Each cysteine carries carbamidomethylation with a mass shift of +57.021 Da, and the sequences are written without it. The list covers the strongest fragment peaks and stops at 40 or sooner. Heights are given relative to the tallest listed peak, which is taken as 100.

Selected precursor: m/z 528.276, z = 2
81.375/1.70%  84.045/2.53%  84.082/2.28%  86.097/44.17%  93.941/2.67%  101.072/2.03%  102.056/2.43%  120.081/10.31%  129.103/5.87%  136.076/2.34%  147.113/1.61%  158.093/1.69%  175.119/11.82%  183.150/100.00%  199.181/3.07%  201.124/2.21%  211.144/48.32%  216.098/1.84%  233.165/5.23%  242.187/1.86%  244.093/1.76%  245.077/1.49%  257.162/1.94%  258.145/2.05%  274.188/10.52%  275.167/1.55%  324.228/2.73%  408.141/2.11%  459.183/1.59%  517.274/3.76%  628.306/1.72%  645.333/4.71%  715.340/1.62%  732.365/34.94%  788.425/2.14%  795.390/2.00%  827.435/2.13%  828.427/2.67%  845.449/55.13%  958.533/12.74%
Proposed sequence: LFDEYLQK (tentative)
Fragment annotation:
86.097: Imm-L/I
120.081: Imm-F
129.103: y1-18
233.165: a2
84.045: Imm-E-18
102.056: Imm-E
136.076: Imm-Y
84.082: Imm-K-17
258.145: y2-17
101.072: Imm-Q
795.390: y6
257.162: y2-18
147.113: y1
275.167: y2

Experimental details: Protein cleavage by trypsin. Instrument for these spectra: Q Exactive HF.